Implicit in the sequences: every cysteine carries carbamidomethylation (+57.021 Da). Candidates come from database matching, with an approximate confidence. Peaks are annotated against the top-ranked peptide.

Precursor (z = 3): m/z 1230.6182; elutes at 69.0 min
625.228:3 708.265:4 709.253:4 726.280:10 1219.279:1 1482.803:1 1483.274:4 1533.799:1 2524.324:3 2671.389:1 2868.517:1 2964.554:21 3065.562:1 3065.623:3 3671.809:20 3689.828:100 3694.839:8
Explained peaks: 3689.828 (precursor), 2964.554 (y(28)), 726.280 (b(6)), 708.265 (b(6)-H2O), 709.253 (b(6)-NH3), 3065.623 (y(29)), 625.228 (b(5)), 2524.324 (y(24)), 1482.803 (y(28)++), 2671.389 (y(25))
Suggested sequence: ESMYNTPPVFPVYASLLTLQHLENNGGIAAAESR
ID confidence: about even

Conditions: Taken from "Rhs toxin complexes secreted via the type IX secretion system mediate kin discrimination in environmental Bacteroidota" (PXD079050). The sample derives from Chryseobacterium nematophagum. Experimental condition: material: culture supernatant (secreted proteins); time: overnight culture; extract: TCA precipitation. The digestion used trypsin. Which instrument? timsTOF HT.